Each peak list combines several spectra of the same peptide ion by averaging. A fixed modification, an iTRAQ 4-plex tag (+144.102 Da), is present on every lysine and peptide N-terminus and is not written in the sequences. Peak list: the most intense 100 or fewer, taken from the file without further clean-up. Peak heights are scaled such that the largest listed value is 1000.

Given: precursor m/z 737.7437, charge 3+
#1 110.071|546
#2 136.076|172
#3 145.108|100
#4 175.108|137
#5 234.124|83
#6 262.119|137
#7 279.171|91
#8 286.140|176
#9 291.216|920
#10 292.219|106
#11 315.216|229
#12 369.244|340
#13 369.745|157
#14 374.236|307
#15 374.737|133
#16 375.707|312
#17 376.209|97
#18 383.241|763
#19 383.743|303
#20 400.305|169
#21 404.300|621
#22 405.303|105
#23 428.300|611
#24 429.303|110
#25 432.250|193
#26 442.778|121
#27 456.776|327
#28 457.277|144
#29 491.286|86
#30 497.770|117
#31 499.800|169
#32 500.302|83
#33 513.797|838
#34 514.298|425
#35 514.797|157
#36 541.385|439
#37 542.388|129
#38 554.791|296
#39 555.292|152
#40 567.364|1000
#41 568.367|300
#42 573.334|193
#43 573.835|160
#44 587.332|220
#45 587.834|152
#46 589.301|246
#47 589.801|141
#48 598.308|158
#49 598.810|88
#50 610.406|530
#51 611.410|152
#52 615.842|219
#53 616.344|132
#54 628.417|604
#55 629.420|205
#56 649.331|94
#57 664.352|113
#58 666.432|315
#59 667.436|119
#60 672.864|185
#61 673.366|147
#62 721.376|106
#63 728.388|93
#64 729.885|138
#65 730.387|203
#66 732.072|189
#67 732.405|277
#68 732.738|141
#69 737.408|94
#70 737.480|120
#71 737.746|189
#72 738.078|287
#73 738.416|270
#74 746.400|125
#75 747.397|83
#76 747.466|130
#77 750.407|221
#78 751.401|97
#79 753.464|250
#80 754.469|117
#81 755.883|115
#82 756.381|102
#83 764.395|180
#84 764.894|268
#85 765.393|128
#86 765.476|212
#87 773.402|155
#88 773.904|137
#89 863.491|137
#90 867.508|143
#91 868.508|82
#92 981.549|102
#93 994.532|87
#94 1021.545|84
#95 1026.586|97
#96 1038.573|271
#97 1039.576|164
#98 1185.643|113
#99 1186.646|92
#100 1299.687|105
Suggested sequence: GLLLSHFNFGNNSVYIK
Posterior probability: 99%
Formula: C98[13C]6H159N25[15N]2O26; Calculated mass: 2210.2092 Da; Share of listed intensity explained: 78%; Backbone bonds with an ion: 15 of 16
Fragment ions: y1 (291.216), y2 (404.300), y3 (567.364), y4 (666.432), y5 (753.464), y6 (867.508), y7 (981.549), y8 (1038.573), y9 (1185.643), y10 (1299.687), b2 (315.216), b3 (428.300), b4 (541.385), b5 (628.417), b6 (765.476), b6++ (383.241), b7++ (456.776), b8 (1026.586), b8++ (513.797), b9++ (587.332), b10++ (615.842), b11++ (672.864), b12++ (729.885), b13++ (773.402), y8-NH3 (1021.545), b5-H2O (610.406), b6-H2O (747.466), b6-H2O++ (374.236), b11-NH3++ (664.352), b12-NH3++ (721.376), b13-H2O++ (764.395), b13-NH3++ (764.894), a3 (400.305), a6 (737.480), prec-NH3+++ (732.072), prec+++ (737.746), internal FN-CO (234.124), internal FN (262.119), immonium H (110.071), immonium Y (136.076), intact tag (145.108), y1 13C (292.219), b6-H2O++ 13C (374.737), b6++ 13C (383.743), y2 13C (405.303), b3 13C (429.303), b7++ 13C (457.277), b8++ 13C (514.298), b8++ 13C2 (514.797), b4 13C (542.388), y3 13C (568.367), b9++ 13C (587.834), b5-H2O 13C (611.410), b10++ 13C (616.344), b5 13C (629.420), y4 13C (667.436), b11++ 13C (673.366), b12++ 13C (730.387), prec-NH3+++ 13C (732.405), prec-NH3+++ 13C2 (732.738), prec+++ 13C (738.078), prec+++ 13C2 (738.416), y5 13C (754.469), b13-NH3++ 13C (765.393), b13++ 13C (773.904), y6 13C (868.508), y8 13C (1039.576), y9 13C (1186.646)

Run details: The sample was prepared from Plasmodium falciparum. Fragmentation method: HCD.